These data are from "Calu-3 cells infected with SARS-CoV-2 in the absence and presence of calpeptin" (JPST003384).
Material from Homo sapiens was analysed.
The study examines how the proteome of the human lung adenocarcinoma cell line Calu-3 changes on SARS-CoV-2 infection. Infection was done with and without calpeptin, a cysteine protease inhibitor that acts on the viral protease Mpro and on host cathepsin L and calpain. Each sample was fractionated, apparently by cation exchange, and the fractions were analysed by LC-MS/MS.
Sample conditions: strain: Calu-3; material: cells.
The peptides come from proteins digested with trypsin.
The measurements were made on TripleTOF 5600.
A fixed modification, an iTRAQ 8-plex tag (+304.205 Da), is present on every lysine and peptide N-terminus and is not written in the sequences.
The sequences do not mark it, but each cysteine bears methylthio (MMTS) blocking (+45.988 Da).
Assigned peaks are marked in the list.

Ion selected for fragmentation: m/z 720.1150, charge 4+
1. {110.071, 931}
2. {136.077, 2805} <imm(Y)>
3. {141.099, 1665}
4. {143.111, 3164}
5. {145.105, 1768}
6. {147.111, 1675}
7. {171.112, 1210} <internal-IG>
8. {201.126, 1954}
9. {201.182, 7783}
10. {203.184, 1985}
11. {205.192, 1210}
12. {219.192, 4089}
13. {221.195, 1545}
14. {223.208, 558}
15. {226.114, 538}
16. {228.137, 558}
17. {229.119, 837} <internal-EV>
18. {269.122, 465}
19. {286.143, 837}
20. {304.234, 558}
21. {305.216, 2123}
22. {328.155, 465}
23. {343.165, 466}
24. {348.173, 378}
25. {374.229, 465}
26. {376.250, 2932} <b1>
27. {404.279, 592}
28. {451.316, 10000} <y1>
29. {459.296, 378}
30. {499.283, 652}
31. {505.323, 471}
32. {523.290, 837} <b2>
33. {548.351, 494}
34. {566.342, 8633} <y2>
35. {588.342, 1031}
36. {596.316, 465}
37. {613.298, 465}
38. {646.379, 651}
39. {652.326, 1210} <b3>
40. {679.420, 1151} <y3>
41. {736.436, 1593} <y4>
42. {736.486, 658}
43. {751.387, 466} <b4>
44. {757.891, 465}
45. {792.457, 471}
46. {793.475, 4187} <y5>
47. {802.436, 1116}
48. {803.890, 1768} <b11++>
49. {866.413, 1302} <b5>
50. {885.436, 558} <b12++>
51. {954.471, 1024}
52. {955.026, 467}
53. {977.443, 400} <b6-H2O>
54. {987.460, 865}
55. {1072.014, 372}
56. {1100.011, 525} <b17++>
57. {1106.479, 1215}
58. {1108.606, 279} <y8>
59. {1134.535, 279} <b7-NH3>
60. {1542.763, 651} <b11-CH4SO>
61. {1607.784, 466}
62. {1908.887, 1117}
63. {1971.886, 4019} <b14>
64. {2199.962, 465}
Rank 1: AM(ox)EVDERPTEQYSDIGGLDK
P(correct): 99%
Modified residues: oxidation on M2; Elemental formula: C108[13C]14H197N31[15N]2O44S; Calculated mass: 2876.4323 Da; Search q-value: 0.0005; From protein: 26S proteasome regulatory subunit 6A (PSMC3, P17980); Residues: 174-193; Organism: Homo sapiens